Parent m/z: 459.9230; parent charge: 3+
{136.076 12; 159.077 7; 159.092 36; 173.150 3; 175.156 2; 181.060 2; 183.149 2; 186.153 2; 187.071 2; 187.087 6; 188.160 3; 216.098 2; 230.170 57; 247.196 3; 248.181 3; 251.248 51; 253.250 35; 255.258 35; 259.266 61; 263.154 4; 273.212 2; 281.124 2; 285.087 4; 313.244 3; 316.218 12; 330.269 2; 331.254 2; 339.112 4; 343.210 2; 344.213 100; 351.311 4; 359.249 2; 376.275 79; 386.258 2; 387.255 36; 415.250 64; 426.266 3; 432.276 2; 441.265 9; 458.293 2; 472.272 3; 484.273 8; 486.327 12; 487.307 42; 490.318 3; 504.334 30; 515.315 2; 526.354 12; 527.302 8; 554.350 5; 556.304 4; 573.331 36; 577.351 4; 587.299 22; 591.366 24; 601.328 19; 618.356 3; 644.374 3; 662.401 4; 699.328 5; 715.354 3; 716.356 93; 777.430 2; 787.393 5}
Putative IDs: {"[+229.1629]-NAWDASQK[+229.1629]": 0.99}
Formula: C55[13C]8H98N14[15N]2O18
Theoretical neutral mass: 1376.7454 Da
Precursor mass error: +1.3 ppm
Matched intensity: 65%
From protein: Uncharacterized protein (KIW84_040763, A0A9D5AKI1)
Residues: 134-141
Precursor neutral mass: 1376.747 Da
Stretches of unproven order: none
Ions assigned: y1 376.275, y2 504.334, y3 591.366, y4 662.401, y5 777.430, b1 344.213, b2 415.250, b3 601.328, b4 716.356, b5 787.393, y1-NH3 359.249, y2-NH3 487.307, b4-NH3 699.328, a1 316.218, a2 387.255, a3 573.331, int AS 159.077, int DA 187.071, int SQ 216.098, imm. W 159.092, intact tag 230.170

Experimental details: The sample analysed here came from Lathyrus oleraceus subsp. oleraceus. Protein isolate from pea seeds, TMT labelling, fractionation into 8 fractions per plex, LC-MS/MS on Q Exactive. Recorded for this sample: material: seed protein isolate. Proteins were cut into peptides with trypsin. Recorded on Q Exactive.